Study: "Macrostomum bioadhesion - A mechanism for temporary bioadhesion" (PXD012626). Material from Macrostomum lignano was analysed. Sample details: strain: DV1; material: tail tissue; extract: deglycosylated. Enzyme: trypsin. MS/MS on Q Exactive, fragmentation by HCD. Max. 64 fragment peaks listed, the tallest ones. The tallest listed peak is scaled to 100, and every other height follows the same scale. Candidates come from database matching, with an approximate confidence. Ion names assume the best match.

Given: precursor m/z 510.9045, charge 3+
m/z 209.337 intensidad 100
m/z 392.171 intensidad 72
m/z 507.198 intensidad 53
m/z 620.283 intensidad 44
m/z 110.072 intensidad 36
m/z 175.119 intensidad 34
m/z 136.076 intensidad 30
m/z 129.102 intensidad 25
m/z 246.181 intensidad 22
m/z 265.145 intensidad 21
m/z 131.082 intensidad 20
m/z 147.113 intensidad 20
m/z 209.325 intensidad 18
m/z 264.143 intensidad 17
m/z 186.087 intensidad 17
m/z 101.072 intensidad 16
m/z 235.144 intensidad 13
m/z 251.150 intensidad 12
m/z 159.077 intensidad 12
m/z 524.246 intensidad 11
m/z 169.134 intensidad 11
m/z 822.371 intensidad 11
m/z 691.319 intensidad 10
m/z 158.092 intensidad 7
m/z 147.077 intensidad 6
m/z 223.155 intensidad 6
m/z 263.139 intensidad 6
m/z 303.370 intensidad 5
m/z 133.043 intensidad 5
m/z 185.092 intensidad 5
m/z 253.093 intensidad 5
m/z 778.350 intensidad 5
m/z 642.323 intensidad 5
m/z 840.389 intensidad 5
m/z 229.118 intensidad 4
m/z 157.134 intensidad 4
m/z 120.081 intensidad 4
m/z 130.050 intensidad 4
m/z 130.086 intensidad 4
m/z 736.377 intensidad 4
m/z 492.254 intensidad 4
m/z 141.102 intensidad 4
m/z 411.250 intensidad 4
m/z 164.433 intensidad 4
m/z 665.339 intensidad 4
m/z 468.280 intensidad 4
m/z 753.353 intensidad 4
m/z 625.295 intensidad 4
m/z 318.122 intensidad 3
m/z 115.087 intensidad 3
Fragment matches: y1 +R = 175.119, y3 +GC[+57.0215] = 392.171, y4 +D = 507.198, y5 +L = 620.283, y6 +A = 691.319, y7 +S = 778.350, b2 +SA = 159.077, b5 +IHD = 524.246, b6 +T = 625.295, b7 +Q = 753.353, b8 +S = 840.389, y1-17 = 158.092, y2-17 = 318.122, b8-18 = 822.371, a2 = 131.082, internal-IH-28 = 223.155, internal-LD = 229.118, internal-IH = 251.150, internal-HD = 253.093, Q immonium = 101.072, H immonium = 110.072, C(cam) immonium = 133.043
Candidate peptides:
  SAIHDTQSALDGC[+57.0215]R	99%
Mods: carbamidomethylation on C13
Formula: C60H99N21O24S
Calculated mass: 1529.6893 Da
Error: +1.6 ppm
Explained intensity: 51%
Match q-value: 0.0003
Observed mass: 1529.692 Da